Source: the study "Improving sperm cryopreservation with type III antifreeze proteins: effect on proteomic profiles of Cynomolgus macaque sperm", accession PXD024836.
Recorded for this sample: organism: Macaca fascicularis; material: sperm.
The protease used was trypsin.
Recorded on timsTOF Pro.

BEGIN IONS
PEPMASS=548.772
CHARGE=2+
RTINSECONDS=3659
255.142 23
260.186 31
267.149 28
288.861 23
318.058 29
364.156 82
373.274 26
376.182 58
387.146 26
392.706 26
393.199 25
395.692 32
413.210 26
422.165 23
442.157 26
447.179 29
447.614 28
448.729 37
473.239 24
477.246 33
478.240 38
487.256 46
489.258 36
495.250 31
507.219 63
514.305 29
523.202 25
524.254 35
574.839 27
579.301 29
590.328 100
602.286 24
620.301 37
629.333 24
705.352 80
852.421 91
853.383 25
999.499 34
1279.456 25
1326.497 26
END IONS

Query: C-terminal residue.
Lysine, written K.

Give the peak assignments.
376.182 = internal-FDI, 477.246 = y4+, 507.219 = b4+, 590.328 = y5+, 602.286 = b5-H2O+, 620.301 = b5+, 705.352 = y6+, 852.421 = y7+

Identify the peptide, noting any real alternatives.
{"PFFDILC(+57.02)GK": "99%"}

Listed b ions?
b4 and b5.

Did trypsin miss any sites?
Zero.